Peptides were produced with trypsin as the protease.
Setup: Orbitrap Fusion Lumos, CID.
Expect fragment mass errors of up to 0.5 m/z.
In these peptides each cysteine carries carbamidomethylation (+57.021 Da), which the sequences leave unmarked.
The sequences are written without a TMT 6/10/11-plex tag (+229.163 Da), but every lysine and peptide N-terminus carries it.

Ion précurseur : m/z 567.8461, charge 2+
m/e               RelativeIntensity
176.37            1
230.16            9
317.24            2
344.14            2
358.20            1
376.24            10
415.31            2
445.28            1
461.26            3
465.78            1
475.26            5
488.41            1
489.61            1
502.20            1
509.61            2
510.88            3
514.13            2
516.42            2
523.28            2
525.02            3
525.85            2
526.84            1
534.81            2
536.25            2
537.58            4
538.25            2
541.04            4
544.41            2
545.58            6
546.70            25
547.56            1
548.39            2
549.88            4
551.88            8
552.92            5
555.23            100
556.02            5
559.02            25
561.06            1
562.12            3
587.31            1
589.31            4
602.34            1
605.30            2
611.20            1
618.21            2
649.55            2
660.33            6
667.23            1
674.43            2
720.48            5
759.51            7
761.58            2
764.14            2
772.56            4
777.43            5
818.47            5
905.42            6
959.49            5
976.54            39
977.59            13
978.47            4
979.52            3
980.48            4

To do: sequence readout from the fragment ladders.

For precursor m/z 567.8461 and charge 2+: neutral mass 1133.678 Da.

Stepping through the y ions from the C-terminus, beginning from water plus a proton (19.018):
y1 376.24: +357.22 = K(+229.16)
y2 475.26: +99.02 = V
y? 818.47: +343.21 = an open gap
Last y ion to MH+: 316.21 = S with the terminal +229.16

b ions, from the N-terminus, starting at a proton (1.007):
b1 317.24: +316.23 = S with the terminal +229.16
b3 461.26: +144.02 = possibly G + S (order not shown)
b4 589.31: +128.05 = Q
b5 660.33: +71.02 = A
b6 759.51: +99.18 = V
Taking water and the last b ion from MH+ leaves 357.16 = K(+229.16)

Combined: S[144.02 Da]QAVK. These steps give only the mass of each gap.

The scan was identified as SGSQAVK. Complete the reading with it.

144.02: GS, 144.053 by calculation
Calculated mass 1133.681 Da; observed 1133.678 Da.

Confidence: 99%
Annotated peaks: 559.02 is parent-18^2 | 376.24 is y1 | 759.51 is b6 | 660.33 is b5 | 475.26 is y2 | 818.47 is y6 | 589.31 is b4 | 461.26 is b3 | 317.24 is b1